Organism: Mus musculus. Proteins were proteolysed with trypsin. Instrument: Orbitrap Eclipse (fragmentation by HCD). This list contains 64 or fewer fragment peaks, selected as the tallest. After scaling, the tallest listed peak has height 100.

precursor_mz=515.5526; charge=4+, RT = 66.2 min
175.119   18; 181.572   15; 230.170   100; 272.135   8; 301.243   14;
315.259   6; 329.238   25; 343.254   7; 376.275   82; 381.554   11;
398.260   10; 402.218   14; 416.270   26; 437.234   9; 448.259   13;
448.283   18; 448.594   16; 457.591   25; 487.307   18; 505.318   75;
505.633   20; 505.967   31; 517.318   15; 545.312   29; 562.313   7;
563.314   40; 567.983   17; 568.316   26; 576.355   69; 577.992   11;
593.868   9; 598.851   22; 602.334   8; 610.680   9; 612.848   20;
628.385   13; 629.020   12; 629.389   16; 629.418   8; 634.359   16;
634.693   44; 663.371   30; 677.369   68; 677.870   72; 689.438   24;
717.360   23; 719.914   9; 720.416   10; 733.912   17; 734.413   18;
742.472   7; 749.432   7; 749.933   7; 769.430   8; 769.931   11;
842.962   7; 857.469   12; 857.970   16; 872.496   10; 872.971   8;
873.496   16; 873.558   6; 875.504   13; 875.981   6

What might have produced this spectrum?
(+229.16)-VSEGDRLRVELAEK(+229.16)
Confidence: 0.99

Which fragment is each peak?
- whole tag, 230.17
- DR internal, 272.14
- a1, 301.24
- b1, 329.24
- y1, 376.28
- b8^3, 381.55
- b2-H2O, 398.26
- b2, 416.27
- b6^2, 437.23
- y9^3, 448.28
- b10^3, 457.59
- y2-H2O, 487.31
- y2, 505.32
- y11^3, 505.63
- y11^3 13C, 505.97
- a3, 517.32
- b3, 545.31
- b8-NH3^2, 563.31
- y3, 576.36
- y8^2, 593.87
- b4, 602.33
- b9-NH3^2, 612.85
- b10-NH3^2, 677.37
- b10-NH3^2 13C, 677.87
- y4, 689.44
- b5, 717.36
- b11-NH3^2, 733.91
- b11-NH3^2 13C, 734.41
- y11-NH3^2, 749.43
- y11-NH3^2 13C, 749.93
- b12-NH3^2, 769.43
- b12-NH3^2 13C, 769.93
- y13-NH3^2, 857.47
- y13-NH3^2 13C, 857.97

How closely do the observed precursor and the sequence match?
A theoretical m/z of 515.5533 puts the error at -1.3 ppm.

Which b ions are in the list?
b1, b2, b3, b4, b5, b6, b8 and b10.

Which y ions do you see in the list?
y1, y2, y3, y4, y8, y9 and y11.